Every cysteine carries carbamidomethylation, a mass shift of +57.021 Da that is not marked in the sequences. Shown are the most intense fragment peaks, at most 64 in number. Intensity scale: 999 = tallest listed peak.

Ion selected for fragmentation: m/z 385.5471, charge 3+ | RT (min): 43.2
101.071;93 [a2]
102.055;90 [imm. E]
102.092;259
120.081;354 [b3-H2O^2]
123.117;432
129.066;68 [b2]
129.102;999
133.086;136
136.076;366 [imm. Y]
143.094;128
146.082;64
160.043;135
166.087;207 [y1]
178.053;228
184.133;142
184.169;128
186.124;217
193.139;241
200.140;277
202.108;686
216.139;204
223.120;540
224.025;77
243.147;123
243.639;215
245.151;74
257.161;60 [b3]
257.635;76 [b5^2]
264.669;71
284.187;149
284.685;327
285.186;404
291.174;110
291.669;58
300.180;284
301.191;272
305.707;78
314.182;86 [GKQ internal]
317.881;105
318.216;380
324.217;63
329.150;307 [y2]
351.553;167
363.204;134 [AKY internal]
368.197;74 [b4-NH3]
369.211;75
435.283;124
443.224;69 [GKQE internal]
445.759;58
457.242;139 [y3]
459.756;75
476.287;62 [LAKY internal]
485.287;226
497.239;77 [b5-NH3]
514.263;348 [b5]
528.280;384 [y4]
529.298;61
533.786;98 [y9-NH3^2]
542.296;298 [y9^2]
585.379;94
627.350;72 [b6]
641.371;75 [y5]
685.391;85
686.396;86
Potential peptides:
#1 AGKQELAKYF [0.99]
Calculated mass: 1153.6132 Da
Mass error: +5.5 ppm
Matched intensity: 29%
Cleavages seen: 8 of 9
Precursor neutral mass: 1153.619 Da
Order taken from the database: Q4-E5

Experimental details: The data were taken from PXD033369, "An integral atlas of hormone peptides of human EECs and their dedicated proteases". Sample origin: Homo sapiens. Protease: none. Which instrument? Orbitrap Exploris 480.